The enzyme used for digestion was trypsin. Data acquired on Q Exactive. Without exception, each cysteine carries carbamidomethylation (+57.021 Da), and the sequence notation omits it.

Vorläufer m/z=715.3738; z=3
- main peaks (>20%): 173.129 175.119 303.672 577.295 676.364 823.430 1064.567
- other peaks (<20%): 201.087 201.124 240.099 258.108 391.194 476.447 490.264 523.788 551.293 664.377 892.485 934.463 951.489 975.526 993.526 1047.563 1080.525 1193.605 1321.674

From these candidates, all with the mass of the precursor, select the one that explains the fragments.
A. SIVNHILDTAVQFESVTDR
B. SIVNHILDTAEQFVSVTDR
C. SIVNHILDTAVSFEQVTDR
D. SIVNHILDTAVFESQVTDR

Candidate B, SIVNHILDTAEQFVSVTDR. b and y ions matched: 11 for A, 16 for B, 10 for C and 10 for D.

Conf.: secure
Fragment ions: 175.119 y1, 391.194 y3, 490.264 y4, 577.295 y5, 676.364 y6, 823.430 y7, 951.489 y8, 1080.525 y9, 201.124 b2, 551.293 b5, 664.377 b6, 892.485 b8, 993.526 b9, 1064.567 b10, 1193.605 b11, 1321.674 b12, 934.463 y8-NH3, 975.526 b9-H2O, 1047.563 b10-NH3, 523.788 b10-H2O++, 173.129 a2, 201.087 internal AE, 240.099 internal EQ-H2O, 258.108 internal EQ